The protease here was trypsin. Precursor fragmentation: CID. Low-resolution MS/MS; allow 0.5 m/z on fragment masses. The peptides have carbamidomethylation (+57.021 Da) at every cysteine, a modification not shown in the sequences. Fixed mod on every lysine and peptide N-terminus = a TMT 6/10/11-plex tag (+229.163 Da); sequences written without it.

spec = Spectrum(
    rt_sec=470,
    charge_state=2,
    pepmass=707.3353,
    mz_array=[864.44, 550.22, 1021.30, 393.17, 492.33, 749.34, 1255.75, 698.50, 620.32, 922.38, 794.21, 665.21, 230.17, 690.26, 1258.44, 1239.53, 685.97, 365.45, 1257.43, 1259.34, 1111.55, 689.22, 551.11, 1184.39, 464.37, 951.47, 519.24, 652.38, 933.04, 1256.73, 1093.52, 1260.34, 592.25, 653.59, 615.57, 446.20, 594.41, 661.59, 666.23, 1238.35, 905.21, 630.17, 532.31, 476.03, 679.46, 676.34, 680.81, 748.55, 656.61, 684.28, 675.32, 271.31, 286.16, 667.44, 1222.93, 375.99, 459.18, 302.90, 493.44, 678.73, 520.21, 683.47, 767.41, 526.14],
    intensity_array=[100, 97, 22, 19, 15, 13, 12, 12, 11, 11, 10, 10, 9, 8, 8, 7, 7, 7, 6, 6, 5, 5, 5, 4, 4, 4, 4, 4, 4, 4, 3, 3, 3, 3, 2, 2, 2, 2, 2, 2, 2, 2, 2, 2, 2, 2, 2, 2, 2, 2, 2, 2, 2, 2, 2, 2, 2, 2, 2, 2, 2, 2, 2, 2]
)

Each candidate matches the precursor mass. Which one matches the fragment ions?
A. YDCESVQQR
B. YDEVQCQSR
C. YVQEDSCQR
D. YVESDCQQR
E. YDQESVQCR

C. The counts of b and y ions that match are 5 for A, 6 for B, 14 for C, 7 for D and 4 for E.

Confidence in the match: firm
Annotated peaks:
550.22,y4
665.21,y5
794.21,y6
922.38,y7
1021.30,y8
393.17,b1
492.33,b2
620.32,b3
749.34,b4
864.44,b5
951.47,b6
1111.55,b7
1239.53,b8
446.20,y3-NH3
532.31,y4-H2O
1093.52,b7-H2O
464.37,a2
592.25,a3
698.50,precursor-H2O(2+)
493.44,b2 13C
551.11,y4 13C
666.23,y5 13C